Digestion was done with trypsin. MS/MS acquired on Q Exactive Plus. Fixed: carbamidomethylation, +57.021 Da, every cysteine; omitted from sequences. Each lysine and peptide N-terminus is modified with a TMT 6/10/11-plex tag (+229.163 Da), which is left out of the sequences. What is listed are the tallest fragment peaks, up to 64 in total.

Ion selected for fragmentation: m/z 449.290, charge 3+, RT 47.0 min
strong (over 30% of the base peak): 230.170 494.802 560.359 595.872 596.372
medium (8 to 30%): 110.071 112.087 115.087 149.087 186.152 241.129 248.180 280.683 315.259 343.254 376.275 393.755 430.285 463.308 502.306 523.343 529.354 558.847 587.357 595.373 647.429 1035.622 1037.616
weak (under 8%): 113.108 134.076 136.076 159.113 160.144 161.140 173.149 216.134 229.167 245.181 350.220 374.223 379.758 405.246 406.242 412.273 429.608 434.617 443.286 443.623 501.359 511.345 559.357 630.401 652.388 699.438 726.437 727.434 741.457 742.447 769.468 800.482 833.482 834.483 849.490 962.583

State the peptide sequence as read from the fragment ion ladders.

A precursor at m/z 449.290 with charge 3+ means a neutral mass of 1344.848 Da.

y fragments, read from the C-terminus, starting with one water and one proton (19.018):
y1 376.275: +357.257 = K(+229.16)
y2 463.308: +87.033 = S
y3 560.359: +97.051 = P
Remainder from the last y ion to MH+: 785.50 = an unassigned stretch

Starting from a proton (1.007), the b series reads from the N-terminus:
b1 343.254: +342.247 = L/I with the terminal +229.16
b2 430.285: +87.031 = S
b3 529.354: +99.069 = V
b4 630.401: +101.047 = T

Between the cleavages of b 630.401 and y 560.359, by the precursor mass: 156.10 = R

ISVTRPSK, calculated mass 1344.849 Da, is the peptide that was matched. The masses do not tell L from I, so that choice is not read from the ladders.

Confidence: 99%
Peaks accounted for: y1 at 376.28, y2 at 463.31, y3 at 560.36, y3++ at 280.68, y7++ at 502.31, b1 at 343.25, b2 at 430.29, b3 at 529.35, b4 at 630.40, b5++ at 393.76, y4-NH3 at 699.44, y4-NH3++ at 350.22, y5-NH3 at 800.48, b2-H2O at 412.27, b3-H2O at 511.35, a1 at 315.26, a3 at 501.36, prec-H2O+++ at 443.29, immonium R-NH3 at 112.09, tag ion at 230.17, prec-H2O+++ M+1 at 443.62